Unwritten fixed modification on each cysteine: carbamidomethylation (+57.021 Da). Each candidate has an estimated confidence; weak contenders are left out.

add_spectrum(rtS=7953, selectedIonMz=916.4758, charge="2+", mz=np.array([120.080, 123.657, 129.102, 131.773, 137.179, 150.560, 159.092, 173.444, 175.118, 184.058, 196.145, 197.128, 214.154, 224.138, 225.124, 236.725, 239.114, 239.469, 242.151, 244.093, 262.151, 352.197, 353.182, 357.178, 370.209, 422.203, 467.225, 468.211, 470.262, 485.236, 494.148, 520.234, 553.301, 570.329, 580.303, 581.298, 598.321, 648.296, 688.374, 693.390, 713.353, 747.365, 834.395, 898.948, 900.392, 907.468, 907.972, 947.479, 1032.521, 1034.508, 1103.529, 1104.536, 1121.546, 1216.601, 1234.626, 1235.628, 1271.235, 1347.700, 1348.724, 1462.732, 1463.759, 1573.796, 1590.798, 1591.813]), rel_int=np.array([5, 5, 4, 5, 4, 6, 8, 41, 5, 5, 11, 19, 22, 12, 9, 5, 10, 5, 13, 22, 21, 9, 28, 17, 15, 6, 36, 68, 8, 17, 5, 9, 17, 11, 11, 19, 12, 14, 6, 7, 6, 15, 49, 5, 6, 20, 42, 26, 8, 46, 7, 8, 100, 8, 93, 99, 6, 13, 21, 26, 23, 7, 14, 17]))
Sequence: QLQDILSSLSVQEESR
Confidence in the match: confident
Formula: C76H130N22O30
Precursor error: +2.6 ppm
Protein match: Coiled-coil domain-containing protein 13 (Ccdc13, D3YV10)
Protein positions: 393-408
Measured neutral mass: 1830.937 Da
Ions assigned:
y10 1121.546
y11 M+1 1235.628
y11 1234.626
b4-NH3 468.211
y7 834.395
y9 1034.508
parent-H2O 2+ M+1 907.972
b4-H2O 467.225
b3-NH3 353.182
y8 947.479
y13 1462.732
internal QD 244.093
a2 214.154
y2 262.151
parent-H2O 2+ 907.468
b5-NH3 581.298
internal LQD 357.178
y14 M+1 1591.813
b4 485.236
b3 370.209
y6 747.365
y14 1590.798
y5 648.296
y12 1347.700
b2 242.151
b5 598.321
b2-H2O 224.138
a5 570.329
b5-H2O 580.303
b3-H2O 352.197
y4 520.234
b2-NH3 225.124
internal LQDI 470.262
y10-H2O M+1 1104.536
b6-H2O 693.390
y10-H2O 1103.529
y1 175.118

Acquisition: The sample material stems from Mus musculus. Sample conditions: material: testis lysate; treatment: SLX/SLXL1 antibody immunoprecipitation. The protein sample was treated with trypsin for digestion. Fragmentation technique: HCD.